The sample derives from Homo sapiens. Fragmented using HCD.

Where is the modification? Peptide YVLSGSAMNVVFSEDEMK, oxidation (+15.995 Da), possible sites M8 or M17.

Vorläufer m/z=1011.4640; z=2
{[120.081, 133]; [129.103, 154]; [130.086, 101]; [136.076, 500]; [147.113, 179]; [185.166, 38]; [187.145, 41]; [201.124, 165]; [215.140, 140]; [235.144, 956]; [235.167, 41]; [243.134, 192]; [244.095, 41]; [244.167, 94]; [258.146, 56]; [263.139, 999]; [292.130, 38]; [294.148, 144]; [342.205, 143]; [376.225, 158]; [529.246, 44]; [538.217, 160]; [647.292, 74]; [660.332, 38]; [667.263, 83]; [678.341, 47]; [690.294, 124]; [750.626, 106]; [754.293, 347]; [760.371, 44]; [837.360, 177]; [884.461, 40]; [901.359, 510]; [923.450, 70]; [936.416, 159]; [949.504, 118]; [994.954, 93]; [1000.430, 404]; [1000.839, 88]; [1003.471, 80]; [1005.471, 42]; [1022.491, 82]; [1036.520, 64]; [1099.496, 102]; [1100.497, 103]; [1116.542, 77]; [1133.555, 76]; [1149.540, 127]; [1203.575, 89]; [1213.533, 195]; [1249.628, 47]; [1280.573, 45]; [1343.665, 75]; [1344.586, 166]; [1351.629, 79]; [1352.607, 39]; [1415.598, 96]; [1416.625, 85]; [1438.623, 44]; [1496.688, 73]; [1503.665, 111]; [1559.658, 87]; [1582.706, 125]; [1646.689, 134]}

The assignment to M17 agrees with y6 at 754.293, y7 at 901.359 and y8 at 1000.430, while the assignment to M8 does not. The site is M17, and the peptide is written YVLSGSAMNVVFSEDEM(ox)K.

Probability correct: 99%
Peak identities:
m/z 263.139: b2
m/z 235.144: a2
m/z 901.359: y7
m/z 136.076: immonium Y
m/z 1000.430: y8
m/z 754.293: y6
m/z 1213.533: y10
m/z 147.113: y1
m/z 837.360: y7-CH4SO
m/z 1344.586: y11
m/z 201.124: internal LS
m/z 538.217: y4
m/z 376.225: b3
m/z 129.103: y1-H2O
m/z 294.148: y2
m/z 1646.689: y15
m/z 120.081: immonium F
m/z 1149.540: y10-CH4SO
m/z 1582.706: b15-NH3
m/z 690.294: y6-CH4SO
m/z 1100.497: y9 isotope
m/z 1099.496: y9
m/z 130.086: y1-NH3
m/z 1415.598: y12
m/z 1559.658: y14
m/z 667.263: y5
m/z 1022.491: b10
m/z 258.146: internal LSG
m/z 678.341: b7
m/z 1280.573: y11-CH4SO
m/z 1005.471: b10-NH3
m/z 660.332: b7-H2O